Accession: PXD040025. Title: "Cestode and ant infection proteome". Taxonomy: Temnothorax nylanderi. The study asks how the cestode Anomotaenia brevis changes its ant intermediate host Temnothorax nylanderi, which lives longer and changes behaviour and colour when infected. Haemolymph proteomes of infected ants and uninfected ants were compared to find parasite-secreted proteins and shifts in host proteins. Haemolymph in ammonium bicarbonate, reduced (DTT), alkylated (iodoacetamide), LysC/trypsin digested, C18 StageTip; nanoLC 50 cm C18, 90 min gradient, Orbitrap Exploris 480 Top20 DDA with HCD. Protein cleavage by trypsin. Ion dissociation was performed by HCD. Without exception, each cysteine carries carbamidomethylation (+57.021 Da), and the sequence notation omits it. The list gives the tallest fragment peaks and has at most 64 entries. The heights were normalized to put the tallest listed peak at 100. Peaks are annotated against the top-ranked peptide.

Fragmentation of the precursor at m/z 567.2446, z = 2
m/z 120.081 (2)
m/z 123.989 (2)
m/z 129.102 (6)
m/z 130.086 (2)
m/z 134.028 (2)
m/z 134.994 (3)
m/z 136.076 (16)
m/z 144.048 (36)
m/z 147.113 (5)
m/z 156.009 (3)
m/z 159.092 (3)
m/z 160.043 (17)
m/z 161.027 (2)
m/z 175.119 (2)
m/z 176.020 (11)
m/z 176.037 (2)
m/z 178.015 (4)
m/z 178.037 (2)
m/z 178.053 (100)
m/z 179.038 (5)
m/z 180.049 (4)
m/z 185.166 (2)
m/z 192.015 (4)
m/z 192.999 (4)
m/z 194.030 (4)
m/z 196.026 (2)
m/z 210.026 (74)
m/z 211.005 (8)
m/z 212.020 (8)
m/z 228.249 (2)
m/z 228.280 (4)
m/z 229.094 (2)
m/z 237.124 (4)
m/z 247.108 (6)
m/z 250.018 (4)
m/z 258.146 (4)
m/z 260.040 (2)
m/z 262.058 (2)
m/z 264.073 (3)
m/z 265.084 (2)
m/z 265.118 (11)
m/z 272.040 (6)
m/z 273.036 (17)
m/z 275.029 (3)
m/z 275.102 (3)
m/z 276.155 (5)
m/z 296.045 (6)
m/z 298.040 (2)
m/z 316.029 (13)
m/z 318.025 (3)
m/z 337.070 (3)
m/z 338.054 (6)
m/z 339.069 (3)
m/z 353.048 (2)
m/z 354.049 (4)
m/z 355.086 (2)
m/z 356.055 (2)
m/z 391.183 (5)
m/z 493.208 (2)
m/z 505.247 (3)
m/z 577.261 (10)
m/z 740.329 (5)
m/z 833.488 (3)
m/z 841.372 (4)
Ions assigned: 147.113 = y1 +K, 276.155 = y2 +E, 391.183 = y3 +D, 577.261 = y4 +W, 740.329 = y5 +Y, 841.372 = y6 +T, 129.102 = y1-H2O, 130.086 = y1-NH3, 258.146 = y2-H2O, 275.102 = b2-H2O, 265.118 = a2, 136.076 = Imm-Y, 159.092 = Imm-W
Sequence: EYTYWDEK [90%]
Elemental formula: C53H68N10O18 | Monoisotopic mass: 1132.4713 Da | Intensity explained: 16% | Backbone bonds with an ion: 6 of 7 | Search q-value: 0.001 | Observed mass: 1132.475 Da